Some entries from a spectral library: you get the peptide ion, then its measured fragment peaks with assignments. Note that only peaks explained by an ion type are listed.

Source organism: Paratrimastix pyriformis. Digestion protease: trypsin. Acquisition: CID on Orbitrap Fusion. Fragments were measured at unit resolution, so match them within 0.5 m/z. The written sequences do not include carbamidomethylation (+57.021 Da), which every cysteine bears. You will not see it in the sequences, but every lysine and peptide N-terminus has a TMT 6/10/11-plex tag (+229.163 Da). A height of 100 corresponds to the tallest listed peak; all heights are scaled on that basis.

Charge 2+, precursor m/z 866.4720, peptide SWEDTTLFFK
  317.28 | 9 b1
  376.32 | 20 y1
  377.25 | 5 y1 iso1
  475.25 | 5 a2
  503.26 | 8 b2
  523.41 | 31 y2
  604.25 | 5 a3
  632.35 | 20 b3
  670.42 | 36 y3
  671.41 | 2 y3 iso1
  747.30 | 100 b4
  748.45 | 8 b4 iso1
  783.54 | 16 y4
  848.43 | 13 b5
  857.49 | 41 parent-H2O^2+
  884.59 | 14 y5
  949.50 | 17 b6
  967.66 | 4 y6-H2O
  985.76 | 96 y6
  1034.61 | 4 a7
  1044.55 | 10 b7-H2O
  1062.63 | 23 b7
  1082.60 | 4 y7-H2O
  1100.82 | 31 y7
  1209.72 | 28 b8
  1210.65 | 5 b8 iso1
  1229.81 | 14 y8
  1356.79 | 17 b9
  1357.80 | 2 b9 iso1
  1415.96 | 17 y9
Confidence: very high, 99%

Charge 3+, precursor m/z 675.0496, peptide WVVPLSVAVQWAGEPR
  255.27 | 5 y2-NH3
  272.34 | 55 y2
  401.17 | 35 y3
  458.31 | 52 y4
  459.14 | 5 y4 iso1
  505.88 | 13 b7^2+
  515.39 | 6 b2
  529.32 | 24 y5
  541.29 | 65 b8^2+
  590.90 | 62 b9^2+
  614.39 | 26 b3
  654.87 | 15 b10^2+
  656.99 | 15 y12^2+
  715.45 | 30 y6
  747.94 | 64 b11^2+
  783.50 | 100 b12^2+
  812.03 | 52 b13^2+
  824.45 | 5 b5
  843.51 | 30 y7
  876.52 | 62 b14^2+
  942.46 | 12 y8
  1010.59 | 8 b7
  1013.50 | 8 y9
  1081.67 | 7 b8
  1180.81 | 10 b9
  1308.94 | 9 b10
Confidence: very high, 99%

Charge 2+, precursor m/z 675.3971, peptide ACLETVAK
  273.34 | 13 a1
  301.36 | 30 b1
  359.35 | 3 y1-NH3
  376.39 | 59 y1
  377.35 | 3 y1 iso1
  433.29 | 15 a2
  447.34 | 92 y2
  448.44 | 4 y2 iso1
  461.27 | 54 b2
  546.39 | 65 y3 or a3
  574.35 | 45 b3
  575.39 | 4 b3 iso1
  647.41 | 100 y4
  648.61 | 11 y4 iso1
  666.49 | 64 parent-H2O^2+
  703.46 | 92 b4
  758.45 | 14 y5-H2O
  776.49 | 68 y5
  786.42 | 9 b5-H2O
  804.48 | 56 b5
  875.48 | 8 a6
  885.54 | 25 b6-H2O
  889.77 | 52 y6
  903.60 | 65 b6
  974.65 | 57 b7
  1032.62 | 6 y7-NH3
  1049.78 | 69 y7
Confidence: very high, 99%

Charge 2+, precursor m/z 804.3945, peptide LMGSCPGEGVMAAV
  391.22 | 22 y4
  547.33 | 12 y6
  778.38 | 100 b5
  795.40 | 36 parent-H2O^2+
  830.42 | 74 y9
  1061.47 | 37 b8
  1062.41 | 7 b8 iso1
  1217.77 | 64 b10
  1348.78 | 21 b11
Confidence: very high, 99%

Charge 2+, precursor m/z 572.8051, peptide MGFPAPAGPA
  187.18 | 19 y2
  244.25 | 8 y3
  394.29 | 2 y5-H2O
  412.28 | 100 y5
  413.26 | 3 y5 iso1
  563.85 | 18 parent-H2O^2+
  565.23 | 13 b3
  580.27 | 3 y7
  644.32 | 2 b4-H2O
  733.36 | 96 b5
  901.52 | 12 b7
  958.58 | 46 b8
Confidence: very high, 99%

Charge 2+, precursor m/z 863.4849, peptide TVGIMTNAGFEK
  303.33 | 9 a1
  331.27 | 26 b1
  376.31 | 31 y1
  402.26 | 6 a2
  430.32 | 22 b2
  487.29 | 42 b3
  505.27 | 16 y2
  600.40 | 58 b4
  601.34 | 11 b4 iso1
  634.42 | 35 y3-H2O
  635.52 | 9 y3-H2O iso1
  652.35 | 20 y3
  709.47 | 51 y4
  731.40 | 37 b5
  780.46 | 30 y5
  804.56 | 12 a6
  832.39 | 25 b6
  854.73 | 100 parent-H2O^2+
  894.52 | 35 y6
  895.51 | 22 y6 iso1
  928.56 | 8 b7-H2O
  946.52 | 25 b7
  947.49 | 7 b7 iso1
  995.68 | 56 y7
  1017.62 | 24 b8
  1074.74 | 19 b9
  1126.65 | 79 y8
  1127.70 | 12 y8 iso1
  1221.79 | 14 b10
  1296.89 | 56 y10
  1297.86 | 7 y10 iso1
  1395.91 | 35 y11
Confidence: very high, 99%